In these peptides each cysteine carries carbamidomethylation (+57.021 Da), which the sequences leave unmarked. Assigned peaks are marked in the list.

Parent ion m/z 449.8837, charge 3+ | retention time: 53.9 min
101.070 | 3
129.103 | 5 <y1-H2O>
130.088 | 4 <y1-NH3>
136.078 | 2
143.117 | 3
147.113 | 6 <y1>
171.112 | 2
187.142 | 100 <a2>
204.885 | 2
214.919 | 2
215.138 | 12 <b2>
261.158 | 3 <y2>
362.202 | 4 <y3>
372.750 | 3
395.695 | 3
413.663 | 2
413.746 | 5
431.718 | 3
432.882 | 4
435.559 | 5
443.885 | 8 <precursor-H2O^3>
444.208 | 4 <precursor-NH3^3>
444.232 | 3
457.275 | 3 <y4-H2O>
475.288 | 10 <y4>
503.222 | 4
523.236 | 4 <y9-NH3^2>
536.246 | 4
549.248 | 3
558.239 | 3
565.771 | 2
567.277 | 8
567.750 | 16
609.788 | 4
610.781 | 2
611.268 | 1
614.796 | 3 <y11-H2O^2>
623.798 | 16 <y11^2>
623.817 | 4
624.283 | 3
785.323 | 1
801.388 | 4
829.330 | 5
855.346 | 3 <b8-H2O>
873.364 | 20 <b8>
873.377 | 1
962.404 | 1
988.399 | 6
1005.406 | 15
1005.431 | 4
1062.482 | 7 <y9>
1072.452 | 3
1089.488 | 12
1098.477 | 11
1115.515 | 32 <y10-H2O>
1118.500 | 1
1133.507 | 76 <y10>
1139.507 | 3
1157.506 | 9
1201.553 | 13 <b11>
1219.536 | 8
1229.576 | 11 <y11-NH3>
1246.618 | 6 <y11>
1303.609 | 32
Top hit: TLAFTSVDLTNK with a calcium ion in place of two protons (+37.947 Da); the site is not settled - 90%
Protein match: Acyl-coenzyme A thioesterase 13 (ACOT13, H2QSD9)
Organism: Pan troglodytes
Precursor neutral mass: 1346.629 Da

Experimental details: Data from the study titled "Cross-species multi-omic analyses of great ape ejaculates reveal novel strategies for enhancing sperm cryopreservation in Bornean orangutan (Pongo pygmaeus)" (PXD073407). Species listed for the study: Pan troglodytes and Pongo pygmaeus. Cleavage enzyme: trypsin. Instrument of acquisition: Orbitrap Fusion.